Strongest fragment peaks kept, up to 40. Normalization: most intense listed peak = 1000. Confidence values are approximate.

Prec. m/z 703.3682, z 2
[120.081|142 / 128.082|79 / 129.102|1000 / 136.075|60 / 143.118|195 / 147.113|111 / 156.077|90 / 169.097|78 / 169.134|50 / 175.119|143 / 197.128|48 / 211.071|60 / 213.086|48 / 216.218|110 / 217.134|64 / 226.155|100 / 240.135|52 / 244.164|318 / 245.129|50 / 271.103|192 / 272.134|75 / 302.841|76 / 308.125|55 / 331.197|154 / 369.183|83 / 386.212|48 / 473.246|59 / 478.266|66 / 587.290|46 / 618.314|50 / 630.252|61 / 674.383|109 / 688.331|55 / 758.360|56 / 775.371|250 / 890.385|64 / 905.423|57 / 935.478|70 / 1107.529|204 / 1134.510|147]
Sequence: GIKGDSSSPVFSPK - 99%
Theoretical neutral mass: 1404.7249 Da
Precursor error: -2.2 ppm
Share of listed intensity explained: 53%
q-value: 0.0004
Observed mass: 1404.722 Da
Order taken from the database: G1-I2, G4-D5, P9-V10
Peak labels:
120.081: imm(F)
129.102: y1-H2O
143.118: a2
147.113: y1
226.155: y2-H2O
244.164: y2
331.197: y3
478.266: y4
618.314: y12^2
674.383: y6
935.478: y9
1107.529: y11

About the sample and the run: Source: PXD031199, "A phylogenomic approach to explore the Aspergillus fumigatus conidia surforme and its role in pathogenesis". The sample: material: conidial surface peptides (trypsin shaving); medium: potato dextrose agar. The digesting enzyme was trypsin. Spectra were acquired on Q Exactive HF.